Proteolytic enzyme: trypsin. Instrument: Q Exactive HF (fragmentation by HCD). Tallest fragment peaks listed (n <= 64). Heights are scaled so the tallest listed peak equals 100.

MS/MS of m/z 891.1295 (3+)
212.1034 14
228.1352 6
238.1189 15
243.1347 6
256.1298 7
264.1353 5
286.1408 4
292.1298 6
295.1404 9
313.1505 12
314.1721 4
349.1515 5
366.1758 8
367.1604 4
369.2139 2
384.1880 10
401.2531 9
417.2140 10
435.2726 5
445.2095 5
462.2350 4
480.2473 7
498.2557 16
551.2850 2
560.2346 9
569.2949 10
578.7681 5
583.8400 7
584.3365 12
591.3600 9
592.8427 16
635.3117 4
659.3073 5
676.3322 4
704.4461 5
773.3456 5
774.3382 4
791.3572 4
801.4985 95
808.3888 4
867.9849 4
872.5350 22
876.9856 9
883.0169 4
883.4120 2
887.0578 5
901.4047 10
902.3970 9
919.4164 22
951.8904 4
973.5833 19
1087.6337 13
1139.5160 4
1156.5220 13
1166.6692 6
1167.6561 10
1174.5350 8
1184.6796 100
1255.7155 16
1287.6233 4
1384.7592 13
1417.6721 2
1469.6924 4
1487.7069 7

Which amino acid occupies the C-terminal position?
Arginine, i.e. R.

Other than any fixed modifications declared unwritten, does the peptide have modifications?
No, there is none to report.

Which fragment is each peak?
435.27: y3; 591.36: y5; 704.45: y6; 801.50: y7; 401.25: y7^2; 872.54: y8; 973.58: y9; 1087.63: y10; 1184.68: y11; 592.84: y11^2; 1255.72: y12; 1384.76: y13; 876.99: y17^2; 292.13: b2; 349.15: b3; 462.24: b4; 676.33: b6; 791.36: b7; 919.42: b8; 1174.54: b11; 1287.62: b12; 1487.71: b14; 1166.67: y11-18; 1167.66: y11-17; 583.84: y11-18^2; 867.98: y17-18^2; 445.21: b4-17; 560.23: b5-17; 659.31: b6-17; 773.35: b7-18; 774.34: b7-17; 901.40: b8-18; 902.40: b8-17; 1156.52: b11-18; 1469.69: b14-18; 264.14: a2; 212.10: int PN; 238.12: int PGT-18; 243.13: int IE; 256.13: int PGT; 286.14: int GID; 295.14: int PNT-18; 313.15: int PNT; 314.17: int IEA; 369.21: int PGTI; 384.19: int QPGT; 498.26: int PGTIE; 569.29: int PGTIEA

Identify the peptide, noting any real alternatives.
QYGIDVDQPGTIEAPNTAPLGVFLR
Confidence: 0.99
Runners-up: none found